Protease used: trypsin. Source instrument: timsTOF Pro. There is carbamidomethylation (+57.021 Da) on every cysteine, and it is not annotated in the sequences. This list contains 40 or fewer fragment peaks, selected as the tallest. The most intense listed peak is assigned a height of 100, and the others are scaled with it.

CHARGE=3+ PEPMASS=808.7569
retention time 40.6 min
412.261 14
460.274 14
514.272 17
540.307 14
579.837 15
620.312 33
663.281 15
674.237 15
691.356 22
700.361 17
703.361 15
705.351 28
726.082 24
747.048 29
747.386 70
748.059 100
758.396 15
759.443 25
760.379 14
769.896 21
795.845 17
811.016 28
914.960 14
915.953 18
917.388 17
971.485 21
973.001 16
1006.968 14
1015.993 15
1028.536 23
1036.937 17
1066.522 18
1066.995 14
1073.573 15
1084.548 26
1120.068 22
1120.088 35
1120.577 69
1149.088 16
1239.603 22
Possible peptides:
1. GKPSILYQQGLPDSHLTEEALK (prob. 0.90)
Mods: none; Share of listed intensity explained: 20%; Cleavages seen: 7 of 21; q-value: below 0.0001; Order not shown by the fragments: G1-K2, P3-I5, Q8-L11, P12-D13, S14-E18, E19-K22
Fragment assignments:
| m/z | ion |
|---|---|
| 460.27 | y4 |
| 514.27 | y9 2+ |
| 1239.60 | y11 |
| 620.31 | y11 2+ |
| 914.96 | y16 2+ |
| 971.49 | y17 2+ |
| 1120.09 | y20 2+ |
| 759.44 | b7 |
| 760.38 | y14-H2O 2+ |